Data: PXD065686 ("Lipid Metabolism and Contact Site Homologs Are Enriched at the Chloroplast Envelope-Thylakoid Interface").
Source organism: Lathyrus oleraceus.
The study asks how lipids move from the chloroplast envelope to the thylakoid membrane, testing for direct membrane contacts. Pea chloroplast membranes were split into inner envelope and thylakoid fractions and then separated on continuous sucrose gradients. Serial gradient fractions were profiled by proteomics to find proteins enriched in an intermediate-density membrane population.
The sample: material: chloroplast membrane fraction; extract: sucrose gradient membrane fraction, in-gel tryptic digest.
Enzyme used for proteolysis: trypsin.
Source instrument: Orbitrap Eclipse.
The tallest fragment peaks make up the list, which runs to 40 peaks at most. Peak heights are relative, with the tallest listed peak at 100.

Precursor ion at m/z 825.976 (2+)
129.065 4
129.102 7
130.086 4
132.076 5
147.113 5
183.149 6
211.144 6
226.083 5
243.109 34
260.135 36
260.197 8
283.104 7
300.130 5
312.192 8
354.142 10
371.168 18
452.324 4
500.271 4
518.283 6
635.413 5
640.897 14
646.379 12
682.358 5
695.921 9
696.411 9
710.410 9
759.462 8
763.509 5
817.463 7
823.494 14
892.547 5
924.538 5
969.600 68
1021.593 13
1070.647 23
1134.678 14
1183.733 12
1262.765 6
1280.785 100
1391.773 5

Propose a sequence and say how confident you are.
AGNQPLTPLLKEEIK
Confidence in the match: near certain, 99%
Also possible: none in contention

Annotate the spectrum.
mz,ion
147.11,y(1)
260.20,y(2)
518.28,y(4)
646.38,y(5)
759.46,y(6)
969.60,y(8)
1070.65,y(9)
1183.73,y(10)
1280.79,y(11)
640.90,y(11)^2
129.07,b(2)
243.11,b(3)
371.17,b(4)
682.36,b(7)
129.10,y(1)-18
130.09,y(1)-17
500.27,y(4)-18
1262.77,y(11)-18
695.92,y(12)-18^2
696.41,y(12)-17^2
226.08,b(3)-17
354.14,b(4)-17
817.46,parent-17^2
183.15,PL-28 internal
211.14,PL internal
300.13,GNQ internal
312.19,PLT internal
452.32,PLLK internal
635.41,PLTPLL internal
710.41,PLLKEE internal

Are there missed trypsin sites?
Cleavage was missed after K11, for a total of 1.